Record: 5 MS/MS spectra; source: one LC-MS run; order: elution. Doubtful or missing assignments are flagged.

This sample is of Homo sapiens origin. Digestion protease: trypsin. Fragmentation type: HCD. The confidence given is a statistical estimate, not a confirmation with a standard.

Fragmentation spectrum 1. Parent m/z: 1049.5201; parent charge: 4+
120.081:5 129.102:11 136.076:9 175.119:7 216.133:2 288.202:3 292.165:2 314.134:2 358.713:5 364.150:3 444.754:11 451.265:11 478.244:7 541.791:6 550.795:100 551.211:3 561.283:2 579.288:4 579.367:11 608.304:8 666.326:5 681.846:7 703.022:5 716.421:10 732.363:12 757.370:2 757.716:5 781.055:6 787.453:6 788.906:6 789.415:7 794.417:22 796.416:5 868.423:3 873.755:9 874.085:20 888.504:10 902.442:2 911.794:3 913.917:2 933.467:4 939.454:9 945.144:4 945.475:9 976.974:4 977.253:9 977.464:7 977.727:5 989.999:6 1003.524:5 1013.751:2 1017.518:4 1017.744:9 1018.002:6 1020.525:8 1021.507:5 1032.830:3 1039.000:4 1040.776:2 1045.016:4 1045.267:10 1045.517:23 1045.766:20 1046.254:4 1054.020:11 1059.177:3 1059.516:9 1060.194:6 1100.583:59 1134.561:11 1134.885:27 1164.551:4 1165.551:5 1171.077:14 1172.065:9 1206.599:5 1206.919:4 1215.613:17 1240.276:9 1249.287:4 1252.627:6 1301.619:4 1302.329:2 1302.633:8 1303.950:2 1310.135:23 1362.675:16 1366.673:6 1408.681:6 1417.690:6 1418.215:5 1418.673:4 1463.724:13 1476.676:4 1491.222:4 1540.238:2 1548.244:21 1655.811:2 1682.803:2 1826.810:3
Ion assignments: 120.08 = imm(F), 136.08 = imm(Y), 175.12 = y1, 216.13 = SK internal, 288.20 = y2, 292.17 = b2, 314.13 = EPS internal, 358.71 = y5++, 364.15 = TFD internal, 444.75 = y7++, 451.27 = y3, 478.24 = b3, 541.79 = y9-H2O++, 550.80 = y9++, 561.28 = b4-H2O, 579.29 = b4, 579.37 = y4, 608.30 = y10++, 666.33 = b5, 681.85 = y11++, 703.02 = b17+++, 716.42 = y5, 732.36 = y12++, 757.37 = b18+++, 781.06 = b19+++, 787.45 = y6, 788.91 = y13++, 794.42 = b6, 873.76 = b21+++, 874.09 = b21+++ iso1, 888.50 = y7, 933.47 = b15++, 945.14 = b23+++, 945.48 = b23+++ iso1, 990.00 = b16++, 1003.52 = y8, 1020.53 = b8, 1045.02 = y17++, 1045.27 = precursor-NH3++++, 1045.52 = b17-NH3++, 1054.02 = b17++, 1059.18 = y26+++, 1059.52 = y26+++ iso1, 1100.58 = y9, 1134.56 = y28+++, 1171.08 = b19++, 1215.61 = y10, 1252.63 = b20++, 1301.62 = b21-NH3++, 1310.14 = b21++, 1362.68 = y11, 1366.67 = b22++, 1408.68 = b23-NH3++, 1463.72 = y12, 1548.24 = b25++
Leading candidate: KYWTSKPEPSTREQFLQYAYDITFDPDTAHKYLR (prob. 99%)
Protein match: Tripartite motif-containing protein 16 (TRIM16, O95361) | Protein positions: 354-387 | Measured neutral mass: 4194.051 Da

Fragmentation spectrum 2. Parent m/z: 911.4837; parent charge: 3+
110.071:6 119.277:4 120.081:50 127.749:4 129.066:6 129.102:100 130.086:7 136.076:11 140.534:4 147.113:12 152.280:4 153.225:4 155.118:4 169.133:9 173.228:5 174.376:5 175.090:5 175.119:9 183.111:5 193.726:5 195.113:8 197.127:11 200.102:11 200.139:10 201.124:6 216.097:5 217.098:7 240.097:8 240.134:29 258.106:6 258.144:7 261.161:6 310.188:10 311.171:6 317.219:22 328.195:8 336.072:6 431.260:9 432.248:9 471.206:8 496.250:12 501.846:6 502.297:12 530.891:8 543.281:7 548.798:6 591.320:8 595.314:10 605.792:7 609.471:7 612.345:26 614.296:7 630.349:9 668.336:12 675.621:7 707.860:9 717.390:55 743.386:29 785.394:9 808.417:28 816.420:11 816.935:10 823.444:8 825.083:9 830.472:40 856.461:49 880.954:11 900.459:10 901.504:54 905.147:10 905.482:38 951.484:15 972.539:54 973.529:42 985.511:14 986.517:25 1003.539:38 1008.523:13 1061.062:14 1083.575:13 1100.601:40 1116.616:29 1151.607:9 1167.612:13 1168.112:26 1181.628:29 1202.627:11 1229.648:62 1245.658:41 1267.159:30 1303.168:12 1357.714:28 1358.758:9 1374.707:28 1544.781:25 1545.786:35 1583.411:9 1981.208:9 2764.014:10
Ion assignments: 120.08 = imm(F), 129.10 = y1-H2O, 130.09 = y1-NH3, 147.11 = y1, 183.11 = b2-NH3, 200.10 = AQ internal, 200.14 = b2, 201.12 = LS internal, 216.10 = SQ internal, 240.10 = EQ-H2O internal, 240.13 = EK-H2O internal, 258.11 = EQ internal, 258.14 = EK internal, 261.16 = LF internal, 310.19 = b3-H2O, 311.17 = b3-NH3, 317.22 = y3, 328.20 = b3, 431.26 = y4, 496.25 = b5-NH3, 502.30 = y5, 595.31 = b6-NH3, 612.35 = b6, 630.35 = y6, 717.39 = y7, 743.39 = b7, 808.42 = y15++, 816.42 = b14++, 830.47 = y8, 856.46 = b8, 901.50 = y9, 905.15 = precursor-H2O+++, 905.48 = precursor-NH3+++, 951.48 = b17++, 972.54 = y10, 985.51 = b9-H2O, 986.52 = b9-NH3, 1003.54 = b9, 1083.58 = y11-NH3, 1100.60 = y11, 1116.62 = b10, 1202.63 = y22++, 1229.65 = y12, 1245.66 = b11, 1374.71 = b12
Leading candidate: KAQANVMLFLEEKEQAALSQANGIK isolated at M+1 (prob. 90%)
Measured neutral mass: 2731.429 Da (M+1 peak)

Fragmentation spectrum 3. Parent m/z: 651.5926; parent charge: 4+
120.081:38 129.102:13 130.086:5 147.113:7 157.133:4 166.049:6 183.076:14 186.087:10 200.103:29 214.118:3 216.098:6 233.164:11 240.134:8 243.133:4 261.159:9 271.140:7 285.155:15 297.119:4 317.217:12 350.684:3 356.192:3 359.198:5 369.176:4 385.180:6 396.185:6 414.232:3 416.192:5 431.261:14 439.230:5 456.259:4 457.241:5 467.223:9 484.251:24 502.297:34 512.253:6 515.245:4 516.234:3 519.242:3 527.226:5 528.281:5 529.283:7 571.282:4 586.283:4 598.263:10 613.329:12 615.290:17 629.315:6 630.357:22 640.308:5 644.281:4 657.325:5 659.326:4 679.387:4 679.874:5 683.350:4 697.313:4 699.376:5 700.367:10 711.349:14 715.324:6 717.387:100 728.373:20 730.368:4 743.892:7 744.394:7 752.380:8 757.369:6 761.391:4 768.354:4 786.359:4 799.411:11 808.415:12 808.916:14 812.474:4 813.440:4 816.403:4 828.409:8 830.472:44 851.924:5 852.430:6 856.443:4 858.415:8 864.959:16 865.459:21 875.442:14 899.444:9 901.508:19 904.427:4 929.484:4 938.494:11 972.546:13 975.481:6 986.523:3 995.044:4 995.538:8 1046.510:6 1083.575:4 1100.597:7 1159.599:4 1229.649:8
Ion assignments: 120.08 = imm(F), 129.10 = y1-H2O, 130.09 = y1-NH3, 147.11 = y1, 183.08 = b2-NH3, 186.09 = AN internal, 200.10 = b2, 214.12 = NV internal, 216.10 = SQ internal, 233.16 = LF-CO internal, 243.13 = LE internal, 261.16 = LF internal, 271.14 = b3, 285.16 = ANV internal, 317.22 = y3, 350.68 = y7-NH3++, 356.19 = ANGI internal, 359.20 = y7++, 385.18 = b4, 414.23 = y4-NH3, 431.26 = y4, 456.26 = a5, 457.24 = KEQA internal, 467.22 = b5-NH3, 484.25 = b5, 502.30 = y5, 515.25 = EKEQ internal, 519.24 = FLEE internal, 598.26 = b6-NH3, 613.33 = y6-NH3, 615.29 = b6, 630.36 = y6, 699.38 = y7-H2O, 700.37 = y7-NH3, 711.35 = b7-NH3, 717.39 = y7, 728.37 = b7, 743.89 = y14++, 744.39 = y14++ iso1, 752.38 = b13++, 799.41 = y15-H2O++, 808.42 = y15++, 808.92 = y15++ iso1, 813.44 = y8-NH3, 816.40 = b14++, 830.47 = y8, 851.92 = b15++, 852.43 = b15++ iso1, 856.44 = y16-NH3++, 858.42 = b8-NH3, 864.96 = y16++, 865.46 = y16++ iso1, 875.44 = b8, 901.51 = y9, 929.48 = y17-H2O++, 938.49 = y17++, 972.55 = y10, 986.52 = y18-NH3++, 1083.58 = y11-NH3, 1100.60 = y11, 1229.65 = y12
Leading candidate: AQANVMLFLEEKEQAALSQANGIK (prob. 99%)
Measured neutral mass: 2602.341 Da

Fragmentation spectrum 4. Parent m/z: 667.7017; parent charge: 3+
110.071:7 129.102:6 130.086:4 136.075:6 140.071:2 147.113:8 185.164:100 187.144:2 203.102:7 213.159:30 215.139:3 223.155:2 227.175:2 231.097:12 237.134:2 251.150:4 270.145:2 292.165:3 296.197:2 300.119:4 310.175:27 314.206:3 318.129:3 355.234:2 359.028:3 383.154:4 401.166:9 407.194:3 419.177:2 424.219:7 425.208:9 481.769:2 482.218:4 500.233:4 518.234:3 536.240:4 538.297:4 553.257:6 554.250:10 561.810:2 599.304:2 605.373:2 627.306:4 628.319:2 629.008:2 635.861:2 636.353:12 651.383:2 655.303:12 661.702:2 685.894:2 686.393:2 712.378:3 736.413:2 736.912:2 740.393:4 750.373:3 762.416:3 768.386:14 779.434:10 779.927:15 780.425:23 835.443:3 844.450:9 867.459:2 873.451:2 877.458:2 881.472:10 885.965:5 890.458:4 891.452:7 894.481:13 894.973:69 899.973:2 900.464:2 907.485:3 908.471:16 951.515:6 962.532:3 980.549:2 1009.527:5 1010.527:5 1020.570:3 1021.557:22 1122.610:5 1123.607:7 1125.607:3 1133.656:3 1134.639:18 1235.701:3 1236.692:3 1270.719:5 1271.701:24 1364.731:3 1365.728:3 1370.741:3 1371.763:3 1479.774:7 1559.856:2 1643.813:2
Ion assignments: 110.07 = imm(H), 129.10 = y1-H2O, 130.09 = y1-NH3, 136.08 = imm(Y), 147.11 = y1, 185.16 = a2, 187.14 = IT-CO internal, 203.10 = TE-CO internal, 213.16 = b2, 215.14 = IT internal, 223.16 = HL-CO internal, 227.18 = LI internal, 231.10 = TE internal, 237.13 = VH internal, 251.15 = HL internal, 292.17 = y2-H2O, 296.20 = b3-H2O, 300.12 = TES-H2O internal, 310.18 = y2, 314.21 = b3, 318.13 = TES internal, 355.23 = LIQ internal, 407.19 = y3-H2O, 419.18 = TEST internal, 425.21 = y3, 481.77 = b9-H2O++, 536.24 = y4-H2O, 554.25 = y4, 636.35 = y10++, 661.70 = precursor-H2O+++, 685.89 = y11++, 686.39 = y11++ iso1, 712.38 = b7-H2O, 736.41 = y12++, 736.91 = y12++ iso1, 779.93 = y13++, 780.43 = y13++ iso1, 835.44 = y14-H2O++, 844.45 = y14++, 867.46 = b8, 885.97 = y15-H2O++, 890.46 = y7-H2O, 891.45 = y7-NH3, 894.97 = y15++, 908.47 = y7, 951.52 = y16++, 962.53 = b9-H2O, 980.55 = b9, 1021.56 = y8, 1134.64 = y9, 1271.70 = y10, 1559.86 = b14-NH3
Leading candidate: VITESTVHLIQLLEN[Deamidated]YK (prob. 75%); alternatively VITESTVHLIQ[Deamidated]LLENYK (prob. 25%)
Measured neutral mass: 2000.083 Da

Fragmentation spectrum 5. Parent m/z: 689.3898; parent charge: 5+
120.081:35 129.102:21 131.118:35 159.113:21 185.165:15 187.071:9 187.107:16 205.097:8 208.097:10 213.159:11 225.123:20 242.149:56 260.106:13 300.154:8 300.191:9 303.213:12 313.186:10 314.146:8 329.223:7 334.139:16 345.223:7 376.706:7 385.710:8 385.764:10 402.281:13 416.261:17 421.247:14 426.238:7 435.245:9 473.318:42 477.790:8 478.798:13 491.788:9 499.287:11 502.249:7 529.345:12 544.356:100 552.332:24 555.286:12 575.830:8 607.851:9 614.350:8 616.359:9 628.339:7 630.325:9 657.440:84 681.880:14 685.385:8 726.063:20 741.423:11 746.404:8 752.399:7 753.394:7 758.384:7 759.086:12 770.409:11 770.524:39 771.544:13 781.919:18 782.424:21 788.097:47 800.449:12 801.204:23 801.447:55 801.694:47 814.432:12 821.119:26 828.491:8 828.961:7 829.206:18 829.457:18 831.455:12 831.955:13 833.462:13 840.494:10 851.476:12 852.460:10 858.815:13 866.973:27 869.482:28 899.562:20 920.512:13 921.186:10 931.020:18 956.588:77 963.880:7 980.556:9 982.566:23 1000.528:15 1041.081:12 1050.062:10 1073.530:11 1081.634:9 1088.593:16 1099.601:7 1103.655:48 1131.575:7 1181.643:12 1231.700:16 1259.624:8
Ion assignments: 120.08 = imm(F), 129.10 = y1-H2O, 159.11 = SV-CO internal, 185.17 = VL-CO internal, 187.07 = GE internal, 187.11 = SV internal, 205.10 = FG internal, 213.16 = VL internal, 225.12 = b2-NH3, 242.15 = b2, 260.11 = MQ internal, 300.15 = VAE internal, 300.19 = SVL internal, 303.21 = y2, 313.19 = b3, 314.15 = QAN internal, 329.22 = y6++, 334.14 = FGE internal, 376.71 = b7-H2O++, 385.71 = b7++, 385.76 = y7++, 402.28 = y3, 426.24 = b8-H2O++, 435.25 = b8++, 473.32 = y4, 478.80 = y9++, 491.79 = b9++, 544.36 = y5, 552.33 = y10++, 555.29 = b5, 575.83 = b11-H2O++, 607.85 = y11-NH3++, 616.36 = y11++, 657.44 = y6, 681.88 = y12++, 726.06 = y20+++, 746.40 = y13++, 752.40 = b7-H2O, 753.39 = b7-NH3, 759.09 = y21+++, 770.41 = b7, 770.52 = y7, 781.92 = y14++, 782.42 = y14++ iso1, 788.10 = y22+++, 821.12 = y23+++, 831.46 = y15++, 831.96 = y15++ iso1, 851.48 = b8-H2O, 852.46 = b8-NH3, 858.82 = y24+++, 866.97 = y16++, 869.48 = b8, 899.56 = y8, 931.02 = y17++, 956.59 = y9, 980.56 = y18++, 982.57 = b9, 1041.08 = b20++, 1081.63 = b10, 1088.59 = y20++, 1099.60 = b31+++, 1103.66 = y10, 1181.64 = y22++
Leading candidate: LQANQKSVLVSVSEVKAVAEMQFGELLAAVRK (prob. 99%)
Protein match: Tripartite motif-containing protein 16 (TRIM16, O95361) | Protein positions: 197-228 | Measured neutral mass: 3441.913 Da